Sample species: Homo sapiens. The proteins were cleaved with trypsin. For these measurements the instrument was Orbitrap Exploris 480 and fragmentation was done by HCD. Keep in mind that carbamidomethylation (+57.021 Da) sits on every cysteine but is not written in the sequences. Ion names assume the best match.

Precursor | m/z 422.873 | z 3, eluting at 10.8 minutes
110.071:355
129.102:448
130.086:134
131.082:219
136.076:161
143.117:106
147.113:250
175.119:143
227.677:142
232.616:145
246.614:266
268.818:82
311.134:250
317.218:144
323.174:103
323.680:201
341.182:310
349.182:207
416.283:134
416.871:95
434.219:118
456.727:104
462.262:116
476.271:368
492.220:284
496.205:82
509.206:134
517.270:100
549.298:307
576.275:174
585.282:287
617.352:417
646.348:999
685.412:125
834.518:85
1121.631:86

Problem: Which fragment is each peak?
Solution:
175.119 → y1
349.182 → y3
462.262 → y4
549.298 → y5
646.348 → y6
323.680 → y6²⁺
456.727 → y8²⁺
585.282 → y11²⁺
492.220 → b5
246.614 → b5²⁺
311.134 → b6²⁺
576.275 → y11-H2O²⁺
416.871 → precursor-H2O³⁺
110.071 → imm H

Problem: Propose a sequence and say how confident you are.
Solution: PGAEHEPSLSSR, probability 99%

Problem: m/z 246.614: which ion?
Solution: m/z 246.614 = b5²⁺; the first 5 residues (PGAEH), charge 2+.

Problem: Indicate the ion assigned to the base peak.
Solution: The peak at m/z 646.348 is y6: the last 6 residues (PSLSSR), charge 1+.